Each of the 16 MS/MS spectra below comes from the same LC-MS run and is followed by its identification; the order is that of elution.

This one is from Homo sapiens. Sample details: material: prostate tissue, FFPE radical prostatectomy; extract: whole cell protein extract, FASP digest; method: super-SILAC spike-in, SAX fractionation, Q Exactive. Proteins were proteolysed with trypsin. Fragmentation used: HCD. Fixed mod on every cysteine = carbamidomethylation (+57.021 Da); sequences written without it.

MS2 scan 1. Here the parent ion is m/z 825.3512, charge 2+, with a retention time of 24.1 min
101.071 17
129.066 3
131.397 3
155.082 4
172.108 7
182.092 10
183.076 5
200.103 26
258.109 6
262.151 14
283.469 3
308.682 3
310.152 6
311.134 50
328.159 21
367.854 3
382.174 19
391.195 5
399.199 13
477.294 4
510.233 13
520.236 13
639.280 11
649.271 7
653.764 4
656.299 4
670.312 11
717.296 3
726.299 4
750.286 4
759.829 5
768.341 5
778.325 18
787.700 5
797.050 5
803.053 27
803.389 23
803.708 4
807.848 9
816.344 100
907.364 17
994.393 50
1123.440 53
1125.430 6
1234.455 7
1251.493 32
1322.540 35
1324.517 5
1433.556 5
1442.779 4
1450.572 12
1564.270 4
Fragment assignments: 262.15 -> y2, 391.20 -> y3, 520.24 -> y4, 649.27 -> y5, 778.33 -> y6, 907.36 -> y7, 994.39 -> y8, 1123.44 -> y9, 1251.49 -> y10, 1322.54 -> y11, 1450.57 -> y12, 200.10 -> b2, 328.16 -> b3, 399.20 -> b4, 656.30 -> b6, 1234.46 -> y10-NH3, 1433.56 -> y12-NH3, 717.30 -> y12-NH3²⁺, 182.09 -> b2-H2O, 183.08 -> b2-NH3, 310.15 -> b3-H2O, 311.13 -> b3-NH3, 382.17 -> b4-NH3, 510.23 -> b5-NH3, 639.28 -> b6-NH3, 726.30 -> b7-NH3, 101.07 -> a1, 172.11 -> a2, 816.34 -> prec-H2O²⁺, 258.11 -> int(QE)
Top hit: QAQAQESEEEEESR (0.99)
Monoisotopic mass: 1648.6813 Da
Precursor mass error: +4.0 ppm
Intensity explained: 80%
From protein: DnaJ homolog subfamily C member 17 (DNAJC17, Q9NVM6)
Measured neutral mass: 1648.688 Da

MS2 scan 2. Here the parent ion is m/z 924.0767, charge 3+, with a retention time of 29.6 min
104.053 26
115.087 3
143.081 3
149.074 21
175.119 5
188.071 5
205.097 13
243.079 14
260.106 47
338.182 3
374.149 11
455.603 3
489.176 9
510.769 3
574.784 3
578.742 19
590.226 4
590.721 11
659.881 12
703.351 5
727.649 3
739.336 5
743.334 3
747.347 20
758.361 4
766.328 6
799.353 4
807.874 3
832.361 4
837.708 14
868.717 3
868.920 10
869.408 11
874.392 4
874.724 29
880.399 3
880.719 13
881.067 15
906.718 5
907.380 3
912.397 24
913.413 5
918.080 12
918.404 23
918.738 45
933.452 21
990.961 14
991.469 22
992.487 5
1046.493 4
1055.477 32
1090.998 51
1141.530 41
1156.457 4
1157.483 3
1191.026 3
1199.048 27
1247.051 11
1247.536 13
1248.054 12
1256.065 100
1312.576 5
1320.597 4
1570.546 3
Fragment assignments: 175.12 -> y1, 338.18 -> y5²⁺, 574.78 -> y9²⁺, 703.35 -> y11²⁺, 868.92 -> y14²⁺, 933.45 -> y15²⁺, 990.96 -> y16²⁺, 1055.48 -> y17²⁺, 1091.00 -> y18²⁺, 1141.53 -> y19²⁺, 1199.05 -> y20²⁺, 1256.07 -> y21²⁺, 837.71 -> y21³⁺, 880.40 -> y22³⁺, 260.11 -> b2, 374.15 -> b3, 489.18 -> b4, 590.23 -> b5, 874.39 -> y7-NH3, 1046.49 -> y17-H2O²⁺, 1247.05 -> y21-H2O²⁺, 1247.54 -> y21-NH3²⁺, 243.08 -> b2-NH3, 918.08 -> prec-H2O³⁺, 918.40 -> prec-NH3³⁺, 104.05 -> immonium M, 918.74 -> prec-NH3³⁺+i, 991.47 -> y16²⁺+i
Top hit: MQNDTAEN(deam)ETTEKEEKSESRQER (0.99)
Monoisotopic mass: 2769.1995 Da
Precursor mass error: +3.2 ppm
Intensity explained: 66%
From protein: Caldesmon (CALD1, Q05682)
Measured neutral mass: 2769.208 Da

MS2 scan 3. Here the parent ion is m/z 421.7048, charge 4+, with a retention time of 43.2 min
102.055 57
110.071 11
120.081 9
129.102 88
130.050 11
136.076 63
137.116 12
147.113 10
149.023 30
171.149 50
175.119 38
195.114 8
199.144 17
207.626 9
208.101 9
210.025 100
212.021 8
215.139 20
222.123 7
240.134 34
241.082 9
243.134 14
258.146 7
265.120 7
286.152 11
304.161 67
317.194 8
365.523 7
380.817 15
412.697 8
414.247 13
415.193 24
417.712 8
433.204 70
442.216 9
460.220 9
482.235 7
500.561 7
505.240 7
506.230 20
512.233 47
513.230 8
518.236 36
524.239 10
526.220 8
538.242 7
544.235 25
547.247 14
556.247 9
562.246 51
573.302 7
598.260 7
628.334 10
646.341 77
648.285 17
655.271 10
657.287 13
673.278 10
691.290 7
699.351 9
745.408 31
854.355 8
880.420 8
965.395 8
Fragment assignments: 175.12 -> y1, 304.16 -> y2, 433.20 -> y3, 562.25 -> y4, 691.29 -> y5, 854.36 -> y6, 556.25 -> y8²⁺, 657.29 -> y10²⁺, 524.24 -> y12³⁺, 243.13 -> b2, 573.30 -> b5, 286.15 -> y2-H2O, 415.19 -> y3-H2O, 208.10 -> y3-H2O²⁺, 544.24 -> y4-H2O, 673.28 -> y5-H2O, 547.25 -> y8-H2O²⁺, 648.29 -> y10-H2O²⁺, 215.14 -> a2, 460.22 -> int(EKAM), 102.06 -> immonium E, 136.08 -> immonium Y
Top hit: IEKAMKEYEEEER (0.99)
Monoisotopic mass: 1682.7822 Da
Precursor mass error: +4.7 ppm
Intensity explained: 41%
From protein: Hsp90 co-chaperone Cdc37 (CDC37, Q16543)
Measured neutral mass: 1682.790 Da

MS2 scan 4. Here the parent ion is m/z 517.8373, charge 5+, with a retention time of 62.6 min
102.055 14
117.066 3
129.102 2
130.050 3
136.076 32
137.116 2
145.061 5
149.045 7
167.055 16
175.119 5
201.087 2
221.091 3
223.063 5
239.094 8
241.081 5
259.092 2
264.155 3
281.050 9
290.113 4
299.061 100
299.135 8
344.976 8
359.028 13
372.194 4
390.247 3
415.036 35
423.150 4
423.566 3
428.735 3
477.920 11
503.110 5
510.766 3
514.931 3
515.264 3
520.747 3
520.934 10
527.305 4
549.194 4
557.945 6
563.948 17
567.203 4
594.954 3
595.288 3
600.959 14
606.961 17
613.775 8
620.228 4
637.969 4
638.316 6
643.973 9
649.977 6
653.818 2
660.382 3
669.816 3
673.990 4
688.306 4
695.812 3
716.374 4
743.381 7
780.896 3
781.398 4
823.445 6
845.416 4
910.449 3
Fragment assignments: 175.12 -> y1, 390.25 -> y3, 527.31 -> y4, 264.16 -> y4²⁺, 743.38 -> y6, 372.19 -> y6²⁺, 428.74 -> y7²⁺, 423.57 -> y10³⁺, 716.37 -> y11²⁺, 477.92 -> y11³⁺, 780.90 -> y12²⁺, 520.93 -> y12³⁺, 845.42 -> y13²⁺, 563.95 -> y13³⁺, 606.96 -> y14³⁺, 649.98 -> y15³⁺, 145.06 -> b2, 567.20 -> b6, 290.11 -> b3-H2O, 549.19 -> b6-H2O, 620.23 -> b7-H2O, 117.07 -> a2, 423.15 -> int(YGSD), 102.06 -> immonium E, 136.08 -> immonium Y, 781.40 -> y12²⁺+i
Top hit: GSYGSDAEEEEYRQQLSEHSKR (0.99)
Monoisotopic mass: 2584.1426 Da
Precursor mass error: +2.9 ppm
Intensity explained: 36%
From protein: Tight junction protein 2 (TJP2, Q9UDY2)
Measured neutral mass: 2584.150 Da

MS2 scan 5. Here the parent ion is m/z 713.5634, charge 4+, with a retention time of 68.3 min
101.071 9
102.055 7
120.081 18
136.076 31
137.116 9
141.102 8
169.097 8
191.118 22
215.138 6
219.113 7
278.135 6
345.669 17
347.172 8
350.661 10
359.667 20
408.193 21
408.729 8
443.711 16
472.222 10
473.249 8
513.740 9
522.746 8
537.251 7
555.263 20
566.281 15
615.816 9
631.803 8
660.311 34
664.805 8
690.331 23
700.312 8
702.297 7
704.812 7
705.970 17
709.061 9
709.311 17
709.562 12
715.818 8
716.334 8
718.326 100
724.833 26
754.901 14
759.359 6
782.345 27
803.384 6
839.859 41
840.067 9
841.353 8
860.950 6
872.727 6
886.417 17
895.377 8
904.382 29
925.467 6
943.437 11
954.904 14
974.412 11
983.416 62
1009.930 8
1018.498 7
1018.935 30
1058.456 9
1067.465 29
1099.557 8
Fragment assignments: 408.73 -> y7²⁺, 473.25 -> y8²⁺, 566.28 -> y10²⁺, 631.80 -> y11²⁺, 660.31 -> y12²⁺, 724.83 -> y13²⁺, 782.35 -> y14²⁺, 839.86 -> y15²⁺, 904.38 -> y16²⁺, 954.90 -> y17²⁺, 983.42 -> y18²⁺, 1018.94 -> y19²⁺, 1067.47 -> y20²⁺, 555.26 -> b5, 278.14 -> b5²⁺, 718.33 -> b6, 359.67 -> b6²⁺, 408.19 -> b7²⁺, 886.42 -> b8, 443.71 -> b8²⁺, 943.44 -> b9, 472.22 -> b9²⁺, 522.75 -> b10²⁺, 702.30 -> b13²⁺, 895.38 -> y16-H2O²⁺, 974.41 -> y18-H2O²⁺, 1009.93 -> y19-H2O²⁺, 1058.46 -> y20-H2O²⁺, 537.25 -> b5-H2O, 700.31 -> b6-H2O, 350.66 -> b6-H2O²⁺, 513.74 -> b10-H2O²⁺, 690.33 -> a6, 709.06 -> prec-H2O⁴⁺, 709.31 -> prec-NH3⁴⁺, 141.10 -> int(PA-CO), 169.10 -> int(PA), 102.06 -> immonium E, 120.08 -> immonium F, 136.08 -> immonium Y, 709.56 -> prec-NH3⁴⁺+i
Top hit: SRHSSYPAGTEDDEGMGEEPSPFRGR (0.99)
Monoisotopic mass: 2850.2263 Da
Precursor mass error: -0.6 ppm
Intensity explained: 79%
From protein: Bcl2-associated agonist of cell death (BAD, Q92934)
Measured neutral mass: 2850.224 Da

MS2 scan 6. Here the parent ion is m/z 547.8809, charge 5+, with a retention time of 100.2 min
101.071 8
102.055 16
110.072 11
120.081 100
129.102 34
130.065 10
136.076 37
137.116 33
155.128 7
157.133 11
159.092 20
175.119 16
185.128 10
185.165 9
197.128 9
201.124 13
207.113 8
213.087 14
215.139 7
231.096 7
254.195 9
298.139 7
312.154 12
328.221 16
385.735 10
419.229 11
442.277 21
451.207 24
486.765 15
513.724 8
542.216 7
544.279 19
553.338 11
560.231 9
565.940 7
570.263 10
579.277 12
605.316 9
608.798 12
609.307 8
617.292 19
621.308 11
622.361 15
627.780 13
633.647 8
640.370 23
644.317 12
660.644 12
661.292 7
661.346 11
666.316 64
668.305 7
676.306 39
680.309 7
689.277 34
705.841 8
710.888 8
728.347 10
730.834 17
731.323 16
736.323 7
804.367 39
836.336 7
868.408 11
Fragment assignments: 175.12 -> y1, 328.22 -> y5²⁺, 385.74 -> y6²⁺, 486.77 -> y8²⁺, 544.28 -> y9²⁺, 608.80 -> y10²⁺, 666.32 -> y11²⁺, 730.83 -> y12²⁺, 804.37 -> y13²⁺, 868.41 -> y14²⁺, 579.28 -> y14³⁺, 617.29 -> y15³⁺, 728.35 -> y18³⁺, 553.34 -> b5, 640.37 -> b6, 622.36 -> b6-H2O, 197.13 -> int(PV), 312.15 -> int(PVD), 102.06 -> immonium E, 120.08 -> immonium F
Top hit: KLPVDSVFNKFEDEDSDDVPRKR (0.99)
Monoisotopic mass: 2734.3562 Da
Precursor mass error: +4.3 ppm
Intensity explained: 44%
From protein: RNA-binding protein 25 (RBM25, P49756)
Measured neutral mass: 2734.368 Da

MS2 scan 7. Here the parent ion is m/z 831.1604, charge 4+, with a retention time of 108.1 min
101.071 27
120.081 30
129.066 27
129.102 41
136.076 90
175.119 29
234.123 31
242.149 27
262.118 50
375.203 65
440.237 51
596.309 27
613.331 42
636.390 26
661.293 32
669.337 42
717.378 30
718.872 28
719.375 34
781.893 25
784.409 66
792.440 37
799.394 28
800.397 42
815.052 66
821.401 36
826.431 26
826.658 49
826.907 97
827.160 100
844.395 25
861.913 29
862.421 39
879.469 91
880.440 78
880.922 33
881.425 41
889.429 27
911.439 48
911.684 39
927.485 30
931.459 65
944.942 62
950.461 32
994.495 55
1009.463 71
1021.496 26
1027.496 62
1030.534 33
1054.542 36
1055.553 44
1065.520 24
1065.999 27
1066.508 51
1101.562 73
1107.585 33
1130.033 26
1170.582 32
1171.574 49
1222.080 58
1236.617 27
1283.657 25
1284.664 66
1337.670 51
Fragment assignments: 175.12 -> y1, 636.39 -> y5, 994.50 -> y8, 1107.59 -> y9, 1236.62 -> y10, 1337.67 -> y11, 669.34 -> y11²⁺, 718.87 -> y12²⁺, 800.40 -> y13²⁺, 944.94 -> y15²⁺, 1009.46 -> y16²⁺, 1066.00 -> y17²⁺, 1130.03 -> y19²⁺, 1027.50 -> y27³⁺, 129.07 -> b2, 242.15 -> b3, 792.44 -> b8, 879.47 -> b9, 440.24 -> b9²⁺, 596.31 -> b13²⁺, 717.38 -> b15²⁺, 781.89 -> b16²⁺, 861.91 -> b17²⁺, 1222.08 -> b23²⁺, 815.05 -> b23³⁺, 101.07 -> a2, 826.66 -> prec-H2O⁴⁺, 826.91 -> prec-NH3⁴⁺, 136.08 -> immonium Y, 719.38 -> y12²⁺+i, 827.16 -> prec-NH3⁴⁺+i, 862.42 -> b17²⁺+i, 1066.51 -> y17²⁺+i
Top hit: GAIDAKVHSPSGALEECYVTEIDQDKYAVR (0.99)
Monoisotopic mass: 3320.5983 Da
Precursor mass error: +4.3 ppm
Intensity explained: 55%
From protein: Filamin-A (FLNA, P21333)
Measured neutral mass: 3320.612 Da

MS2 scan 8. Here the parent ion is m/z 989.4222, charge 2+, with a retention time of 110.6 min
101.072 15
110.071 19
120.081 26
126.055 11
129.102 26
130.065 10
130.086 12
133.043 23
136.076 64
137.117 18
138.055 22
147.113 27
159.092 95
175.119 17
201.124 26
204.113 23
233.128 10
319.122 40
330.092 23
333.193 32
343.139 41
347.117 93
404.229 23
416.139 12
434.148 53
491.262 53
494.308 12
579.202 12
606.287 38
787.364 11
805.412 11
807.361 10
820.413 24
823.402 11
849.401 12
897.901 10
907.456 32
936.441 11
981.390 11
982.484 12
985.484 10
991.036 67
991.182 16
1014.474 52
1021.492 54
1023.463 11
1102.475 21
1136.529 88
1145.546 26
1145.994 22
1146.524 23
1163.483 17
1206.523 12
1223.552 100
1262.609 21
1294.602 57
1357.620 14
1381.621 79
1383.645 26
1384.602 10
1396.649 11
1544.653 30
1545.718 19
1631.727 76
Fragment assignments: 147.11 -> y1, 333.19 -> y2, 404.23 -> y3, 491.26 -> y4, 606.29 -> y5, 820.41 -> y7, 907.46 -> y8, 1021.49 -> y9, 1136.53 -> y10, 1223.55 -> y11, 1294.60 -> y12, 1381.62 -> y13, 1631.73 -> y15, 347.12 -> b2, 434.15 -> b3, 129.10 -> y1-H2O, 130.09 -> y1-NH3, 1206.52 -> y11-NH3, 807.36 -> y15-H2O²⁺, 416.14 -> b3-H2O, 579.20 -> b4-H2O, 319.12 -> a2, 133.04 -> immonium C(cam), 136.08 -> immonium Y, 159.09 -> immonium W
Top hit: WCSYSASN(deam)NSTIDSAWK (0.90); alternatively WCSYSASNN(deam)STIDSAWK (0.05)
Monoisotopic mass: 1976.8211 Da
Precursor mass error: +4.4 ppm
Intensity explained: 60%
From protein: E3 ubiquitin-protein ligase HUWE1 (HUWE1, Q7Z6Z7)
Measured neutral mass: 1976.830 Da

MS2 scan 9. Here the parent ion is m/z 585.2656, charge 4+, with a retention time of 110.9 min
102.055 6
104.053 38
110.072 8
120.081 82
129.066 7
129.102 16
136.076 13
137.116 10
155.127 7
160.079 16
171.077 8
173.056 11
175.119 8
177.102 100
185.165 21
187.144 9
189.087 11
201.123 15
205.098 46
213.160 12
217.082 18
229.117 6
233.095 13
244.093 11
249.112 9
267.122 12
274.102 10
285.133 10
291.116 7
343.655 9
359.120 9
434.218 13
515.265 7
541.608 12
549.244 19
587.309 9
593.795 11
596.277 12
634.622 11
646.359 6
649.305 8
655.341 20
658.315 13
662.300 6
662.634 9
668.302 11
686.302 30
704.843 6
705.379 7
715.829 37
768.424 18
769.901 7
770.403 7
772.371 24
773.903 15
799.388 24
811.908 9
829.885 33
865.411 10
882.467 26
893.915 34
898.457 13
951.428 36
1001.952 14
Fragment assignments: 175.12 -> y1, 434.22 -> y3, 549.24 -> y4, 686.30 -> y5, 343.66 -> y5²⁺, 799.39 -> y6, 898.46 -> y7, 593.80 -> y9²⁺, 658.32 -> y10²⁺, 715.83 -> y11²⁺, 772.37 -> y12²⁺, 829.89 -> y13²⁺, 865.41 -> y14²⁺, 893.92 -> y15²⁺, 596.28 -> y15³⁺, 951.43 -> y16²⁺, 634.62 -> y16³⁺, 1001.95 -> y17²⁺, 668.30 -> y17³⁺, 205.10 -> b2, 649.31 -> y10-H2O²⁺, 177.10 -> a2, 129.07 -> int(GA), 173.06 -> int(N(deam)G), 185.17 -> int(VI-CO), 189.09 -> int(TN(deam)-CO), 201.12 -> int(DI-CO), 213.16 -> int(VI), 217.08 -> int(TN(deam)), 229.12 -> int(DI), 233.10 -> int(MT), 244.09 -> int(N(deam)GA), 274.10 -> int(TN(deam)G), 359.12 -> int(N(deam)GAD), 102.06 -> immonium E, 104.05 -> immonium M, 110.07 -> immonium H, 120.08 -> immonium F
Top hit: GFMTN(deam)GADIDECKVIHDVCR (0.99)
Monoisotopic mass: 2337.0188 Da
Precursor mass error: +6.2 ppm
Intensity explained: 74%
From protein: Fibrillin-1 (FBN1, P35555)
Measured neutral mass: 2337.033 Da

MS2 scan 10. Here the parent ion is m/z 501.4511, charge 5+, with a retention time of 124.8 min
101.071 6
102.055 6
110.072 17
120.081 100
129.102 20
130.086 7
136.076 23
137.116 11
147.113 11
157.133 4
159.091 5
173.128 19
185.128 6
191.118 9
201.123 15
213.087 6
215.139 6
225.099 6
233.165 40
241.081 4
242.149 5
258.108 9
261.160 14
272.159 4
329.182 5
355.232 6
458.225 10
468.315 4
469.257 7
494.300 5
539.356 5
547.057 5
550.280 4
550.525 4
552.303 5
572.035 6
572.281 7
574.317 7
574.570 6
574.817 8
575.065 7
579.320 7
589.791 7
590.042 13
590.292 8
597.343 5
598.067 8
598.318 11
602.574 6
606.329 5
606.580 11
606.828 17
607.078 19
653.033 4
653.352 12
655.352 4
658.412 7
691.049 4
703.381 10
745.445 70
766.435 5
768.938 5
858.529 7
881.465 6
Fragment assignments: 147.11 -> y1, 552.30 -> y4, 653.35 -> y5, 766.44 -> y6, 881.47 -> y7, 597.34 -> y10²⁺, 703.38 -> y12²⁺, 469.26 -> y12³⁺, 129.10 -> y1-H2O, 130.09 -> y1-NH3, 191.12 -> a2, 102.06 -> immonium E, 110.07 -> immonium H, 120.08 -> immonium F, 136.08 -> immonium Y
Top hit: FASHCLMNHPDLAKDLTEYLK (0.90)
Monoisotopic mass: 2502.2036 Da
Precursor mass error: +6.2 ppm
Intensity explained: 34%
Measured neutral mass: 2502.219 Da

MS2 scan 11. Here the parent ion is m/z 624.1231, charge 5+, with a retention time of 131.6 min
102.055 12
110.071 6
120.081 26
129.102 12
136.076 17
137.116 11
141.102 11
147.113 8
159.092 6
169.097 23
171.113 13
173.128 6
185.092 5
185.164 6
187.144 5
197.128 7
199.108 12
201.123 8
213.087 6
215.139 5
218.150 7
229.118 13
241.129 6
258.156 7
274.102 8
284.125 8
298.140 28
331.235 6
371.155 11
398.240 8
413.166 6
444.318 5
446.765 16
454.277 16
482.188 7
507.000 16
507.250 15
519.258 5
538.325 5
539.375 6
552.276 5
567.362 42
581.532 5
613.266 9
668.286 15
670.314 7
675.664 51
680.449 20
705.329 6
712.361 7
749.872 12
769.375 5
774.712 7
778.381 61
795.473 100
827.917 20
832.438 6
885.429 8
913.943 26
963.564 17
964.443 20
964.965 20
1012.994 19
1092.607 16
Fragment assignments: 147.11 -> y1, 218.15 -> y2, 331.24 -> y3, 444.32 -> y4, 749.87 -> y12²⁺, 778.38 -> y13²⁺, 519.26 -> y13³⁺, 827.92 -> y14²⁺, 552.28 -> y14³⁺, 885.43 -> y15²⁺, 913.94 -> y16²⁺, 1012.99 -> y18²⁺, 675.66 -> y18³⁺, 774.71 -> y21³⁺, 258.16 -> b2, 454.28 -> b4, 567.36 -> b5, 680.45 -> b6, 795.47 -> b7, 398.24 -> b7²⁺, 446.77 -> b8²⁺, 963.56 -> b9, 1092.61 -> b10, 129.10 -> y1-H2O, 201.12 -> y2-NH3, 712.36 -> y11-H2O²⁺, 769.38 -> y13-H2O²⁺, 241.13 -> b2-NH3, 141.10 -> int(PA-CO), 169.10 -> int(PA), 171.11 -> int(PT-CO), 185.09 -> int(DP-CO), 197.13 -> int(PV), 199.11 -> int(PT), 213.09 -> int(DP), 229.12 -> int(LD), 274.10 -> int(TGD), 284.13 -> int(DPA), 298.14 -> int(PAE), 371.16 -> int(PTGD), 413.17 -> int(DPAE), 538.33 -> int(PVILD), 102.06 -> immonium E, 110.07 -> immonium H, 159.09 -> immonium W
Top hit: TRPVILDPAEPTGDVGGGDRWCWHLLAK (0.99)
Monoisotopic mass: 3115.5662 Da
Precursor mass error: +4.1 ppm
Intensity explained: 77%
From protein: 2'-5'-oligoadenylate synthase 2 (OAS2, P29728)
Measured neutral mass: 3115.579 Da

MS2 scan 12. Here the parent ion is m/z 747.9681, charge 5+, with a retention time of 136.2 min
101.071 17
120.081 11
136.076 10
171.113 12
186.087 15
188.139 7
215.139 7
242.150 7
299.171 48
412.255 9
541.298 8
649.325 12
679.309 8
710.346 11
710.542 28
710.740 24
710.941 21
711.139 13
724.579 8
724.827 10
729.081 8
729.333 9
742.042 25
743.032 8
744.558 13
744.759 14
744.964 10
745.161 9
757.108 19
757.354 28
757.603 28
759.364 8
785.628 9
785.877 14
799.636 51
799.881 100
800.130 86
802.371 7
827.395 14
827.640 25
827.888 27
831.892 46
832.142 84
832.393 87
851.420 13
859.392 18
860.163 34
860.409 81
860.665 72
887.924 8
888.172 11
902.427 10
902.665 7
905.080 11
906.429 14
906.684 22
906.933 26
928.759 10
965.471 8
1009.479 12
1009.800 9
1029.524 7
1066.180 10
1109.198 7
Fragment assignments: 965.47 -> y17²⁺, 859.39 -> y24³⁺, 905.08 -> y25³⁺, 928.76 -> y26³⁺, 171.11 -> b2, 299.17 -> b3, 412.26 -> b4, 541.30 -> b5, 744.56 -> prec-NH3⁵⁺, 101.07 -> immonium Q, 744.76 -> prec-NH3⁵⁺+i, 744.96 -> prec-NH3⁵⁺+2i, 745.16 -> prec-NH3⁵⁺+3i
Top hit: LGQLEGLLQAHGDEGCGACGGVQEELGRLRDGVER (0.90)
Monoisotopic mass: 3734.7853 Da
Precursor mass error: +5.0 ppm
Intensity explained: 13%
From protein: EMILIN-1 (EMILIN1, Q9Y6C2)
Measured neutral mass: 3734.804 Da

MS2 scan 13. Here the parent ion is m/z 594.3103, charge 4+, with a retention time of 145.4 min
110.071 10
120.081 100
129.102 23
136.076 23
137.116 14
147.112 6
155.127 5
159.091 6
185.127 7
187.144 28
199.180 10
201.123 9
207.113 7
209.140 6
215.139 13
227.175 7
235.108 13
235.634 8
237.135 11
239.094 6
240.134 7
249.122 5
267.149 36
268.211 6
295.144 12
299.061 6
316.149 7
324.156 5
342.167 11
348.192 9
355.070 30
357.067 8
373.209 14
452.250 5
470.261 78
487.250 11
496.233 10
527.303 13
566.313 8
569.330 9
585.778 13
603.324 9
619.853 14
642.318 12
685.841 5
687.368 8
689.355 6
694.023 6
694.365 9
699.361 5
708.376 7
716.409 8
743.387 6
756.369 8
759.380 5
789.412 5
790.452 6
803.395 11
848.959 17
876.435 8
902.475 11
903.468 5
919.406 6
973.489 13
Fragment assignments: 147.11 -> y1, 373.21 -> y3, 470.26 -> y4, 235.63 -> y4²⁺, 569.33 -> y5, 902.48 -> y16²⁺, 694.02 -> y18³⁺, 295.14 -> b2, 699.36 -> b5, 756.37 -> b6, 743.39 -> b19³⁺, 129.10 -> y1-H2O, 452.25 -> y4-H2O, 267.15 -> a2, 324.16 -> int(PPE), 120.08 -> immonium F
Top hit: FFFEKGVFDEKGNFLVPPEK (0.90)
Monoisotopic mass: 2373.2045 Da
Precursor mass error: +3.2 ppm
Intensity explained: 41%
From protein: Phytanoyl-CoA dioxygenase domain-containing protein 1 (PHYHD1, Q5SRE7)
Measured neutral mass: 2373.212 Da

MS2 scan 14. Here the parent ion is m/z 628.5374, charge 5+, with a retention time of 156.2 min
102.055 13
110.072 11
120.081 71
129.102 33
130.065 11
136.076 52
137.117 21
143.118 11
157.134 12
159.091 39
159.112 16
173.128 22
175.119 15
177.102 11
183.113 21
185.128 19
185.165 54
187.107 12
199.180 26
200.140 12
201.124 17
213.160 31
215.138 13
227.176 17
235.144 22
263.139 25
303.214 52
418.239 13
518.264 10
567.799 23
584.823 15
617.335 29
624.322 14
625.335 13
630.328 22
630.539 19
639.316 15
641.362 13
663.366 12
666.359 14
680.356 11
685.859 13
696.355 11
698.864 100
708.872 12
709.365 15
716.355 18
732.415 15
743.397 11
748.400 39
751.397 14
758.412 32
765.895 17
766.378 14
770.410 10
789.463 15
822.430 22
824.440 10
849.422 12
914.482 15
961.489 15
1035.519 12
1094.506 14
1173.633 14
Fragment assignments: 175.12 -> y1, 303.21 -> y2, 418.24 -> y3, 758.41 -> y6, 1035.52 -> y8, 518.26 -> y8²⁺, 567.80 -> y9²⁺, 617.34 -> y10²⁺, 698.86 -> y11²⁺, 748.40 -> y12²⁺, 213.16 -> b2, 1173.63 -> b12, 680.36 -> b13²⁺, 708.87 -> b14²⁺, 765.90 -> b15²⁺, 822.43 -> b16²⁺, 185.17 -> a2, 199.18 -> int(IL-CO), 227.18 -> int(IL), 235.14 -> int(VY-CO), 263.14 -> int(VY), 102.06 -> immonium E, 110.07 -> immonium H, 136.08 -> immonium Y, 159.09 -> immonium W
Top hit: LVEGILHAPDAGWGNLVYVVNYPKDN(deam)KR (0.99)
Monoisotopic mass: 3137.6298 Da
Precursor mass error: +6.6 ppm
Intensity explained: 52%
From protein: TAR DNA-binding protein 43 (TARDBP, Q13148)
Measured neutral mass: 3137.651 Da

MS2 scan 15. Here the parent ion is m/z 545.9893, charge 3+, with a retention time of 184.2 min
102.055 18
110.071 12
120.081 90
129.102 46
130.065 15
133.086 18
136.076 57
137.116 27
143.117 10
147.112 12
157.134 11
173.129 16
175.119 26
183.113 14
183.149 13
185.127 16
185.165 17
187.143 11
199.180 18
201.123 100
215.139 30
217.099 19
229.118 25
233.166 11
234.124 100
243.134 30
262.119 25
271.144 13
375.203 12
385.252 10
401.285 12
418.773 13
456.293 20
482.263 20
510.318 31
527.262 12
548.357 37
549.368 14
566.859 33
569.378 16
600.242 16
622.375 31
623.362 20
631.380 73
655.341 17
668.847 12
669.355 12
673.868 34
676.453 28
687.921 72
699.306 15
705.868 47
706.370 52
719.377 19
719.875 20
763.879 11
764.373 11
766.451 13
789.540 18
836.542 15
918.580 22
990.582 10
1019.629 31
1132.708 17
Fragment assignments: 175.12 -> y1, 401.29 -> y3, 548.36 -> y4, 676.45 -> y5, 789.54 -> y6, 918.58 -> y7, 1019.63 -> y8, 510.32 -> y8²⁺, 1132.71 -> y9, 566.86 -> y9²⁺, 631.38 -> y10²⁺, 687.92 -> y11²⁺, 262.12 -> b2, 375.20 -> b3, 622.38 -> y10-H2O²⁺, 234.12 -> a2, 102.06 -> immonium E, 120.08 -> immonium F
Top hit: NFLELTELKFILR (0.99)
Monoisotopic mass: 1634.9396 Da
Precursor mass error: +4.0 ppm
Intensity explained: 41%
From protein: V-type proton ATPase 116 kDa subunit a 1 (ATP6V0A1, Q93050)
Measured neutral mass: 1634.946 Da

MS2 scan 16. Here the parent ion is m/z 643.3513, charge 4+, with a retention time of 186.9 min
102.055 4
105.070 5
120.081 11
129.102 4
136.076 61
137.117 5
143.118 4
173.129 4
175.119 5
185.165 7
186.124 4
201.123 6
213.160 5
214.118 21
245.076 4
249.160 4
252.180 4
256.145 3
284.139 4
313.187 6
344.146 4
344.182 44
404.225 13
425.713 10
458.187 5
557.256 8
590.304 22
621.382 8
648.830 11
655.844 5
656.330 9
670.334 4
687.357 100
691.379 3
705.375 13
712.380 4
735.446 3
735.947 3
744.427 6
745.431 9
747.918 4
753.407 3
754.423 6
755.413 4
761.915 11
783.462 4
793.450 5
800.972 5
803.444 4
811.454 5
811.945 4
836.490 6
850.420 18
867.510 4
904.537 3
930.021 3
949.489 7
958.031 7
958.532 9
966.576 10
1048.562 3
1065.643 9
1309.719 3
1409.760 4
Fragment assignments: 175.12 -> y1, 404.23 -> y3, 590.30 -> y4, 687.36 -> y5, 344.18 -> y5²⁺, 850.42 -> y6, 425.71 -> y6²⁺, 949.49 -> y7, 1048.56 -> y8, 744.43 -> y12²⁺, 800.97 -> y13²⁺, 836.49 -> y14²⁺, 958.03 -> y17²⁺, 753.41 -> y20³⁺, 214.12 -> b2, 313.19 -> b3, 557.26 -> b5, 656.33 -> b6, 648.83 -> b13²⁺, 705.38 -> b14²⁺, 761.92 -> b15²⁺, 811.45 -> b16²⁺, 670.33 -> y5-NH3, 186.12 -> a2, 185.17 -> int(LV-CO), 213.16 -> int(LV), 245.08 -> int(DE), 256.15 -> int(PW-CO), 284.14 -> int(PW), 344.15 -> int(VDE), 458.19 -> int(NVDE), 102.06 -> immonium E, 136.08 -> immonium Y, 958.53 -> y17²⁺+i
Top hit: VNVDEVGGEALGRLLVVYPWTQR (0.99)
Monoisotopic mass: 2569.3653 Da
Precursor mass error: +4.2 ppm
Intensity explained: 75%
From protein: Hemoglobin subunit beta (HBB, P68871)
Measured neutral mass: 2569.376 Da